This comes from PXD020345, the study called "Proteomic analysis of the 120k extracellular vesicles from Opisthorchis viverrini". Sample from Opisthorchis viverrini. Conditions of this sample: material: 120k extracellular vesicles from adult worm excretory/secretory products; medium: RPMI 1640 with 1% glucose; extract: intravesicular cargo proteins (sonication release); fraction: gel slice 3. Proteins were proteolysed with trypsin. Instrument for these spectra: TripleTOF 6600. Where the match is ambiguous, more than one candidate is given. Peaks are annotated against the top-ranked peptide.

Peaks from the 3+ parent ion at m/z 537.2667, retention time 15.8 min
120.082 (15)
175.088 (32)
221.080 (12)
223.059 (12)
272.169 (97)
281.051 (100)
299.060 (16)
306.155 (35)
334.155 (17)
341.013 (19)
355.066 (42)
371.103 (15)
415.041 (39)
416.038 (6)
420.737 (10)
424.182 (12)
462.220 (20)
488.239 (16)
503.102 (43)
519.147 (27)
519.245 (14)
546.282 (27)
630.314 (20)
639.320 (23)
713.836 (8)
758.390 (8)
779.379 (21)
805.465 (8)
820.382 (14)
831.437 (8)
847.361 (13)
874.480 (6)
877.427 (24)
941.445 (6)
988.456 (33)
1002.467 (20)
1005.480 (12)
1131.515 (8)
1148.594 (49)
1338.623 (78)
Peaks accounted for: 272.169: y2 +PR, 779.379: y7, 546.282: y10²⁺ +PSK, 1148.594: y11 +G, 488.239: y13³⁺ +WQ, 334.155: b2 +FW, 462.220: b3 +Q, 519.245: b4 +G, 831.437: b7 +PSK, 1338.623: b12, 1131.515: y11-NH3, 630.314: y12-NH3²⁺, 306.155: a2, 120.082: F immonium
Possible identities:
1) FWQGPSKPGTHDPR 90%
Elemental formula: C73H104N22O20 | Mass error: -0.9 ppm | Bonds covered: 6 of 13 | Precursor neutral mass: 1608.778 Da | Stretches of unproven order: P5-K7, P8-D12, P13-R14